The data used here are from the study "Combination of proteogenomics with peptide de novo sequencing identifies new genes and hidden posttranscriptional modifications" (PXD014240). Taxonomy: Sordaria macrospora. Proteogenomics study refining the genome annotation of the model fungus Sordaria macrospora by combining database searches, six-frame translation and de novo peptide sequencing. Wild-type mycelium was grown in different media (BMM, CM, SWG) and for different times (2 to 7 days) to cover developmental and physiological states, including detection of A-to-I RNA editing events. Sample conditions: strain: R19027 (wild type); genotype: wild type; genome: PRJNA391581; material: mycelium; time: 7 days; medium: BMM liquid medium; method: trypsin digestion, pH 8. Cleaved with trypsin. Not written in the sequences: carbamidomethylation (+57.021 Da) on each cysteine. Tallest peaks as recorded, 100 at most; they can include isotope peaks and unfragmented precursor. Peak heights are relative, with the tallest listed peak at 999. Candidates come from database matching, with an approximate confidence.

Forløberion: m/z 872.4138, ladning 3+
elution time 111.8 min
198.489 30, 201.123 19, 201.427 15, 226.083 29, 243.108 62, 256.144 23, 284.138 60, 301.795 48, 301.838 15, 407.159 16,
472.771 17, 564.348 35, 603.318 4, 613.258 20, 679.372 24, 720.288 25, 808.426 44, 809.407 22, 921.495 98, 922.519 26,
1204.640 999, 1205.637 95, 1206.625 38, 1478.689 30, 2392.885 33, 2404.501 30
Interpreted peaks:
y4 564.348
y5 +D 679.372
y6 +E 808.426
y7 +L 921.495
y9 +PW 1204.640
b2 +NQ 243.108
b6 720.288
b2-17 226.083
int(PW-28) 256.144
int(PW) 284.138
y9+i 1205.637
Call: NQYDAQYENWVPWLEDLYLR (confidence 90%)
Modified residues: none; Chemical formula: C122H167N29O36; Mass error: +2.6 ppm; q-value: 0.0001; Protein: Uncharacterized protein (SMACR_08664, A0A8S8ZGG6); Residues: 34-53; Neutral mass: 2614.220 Da; Order not shown by the fragments: N1-Q2, Y3-Q6, Y7-V11, P12-W13, L17-R20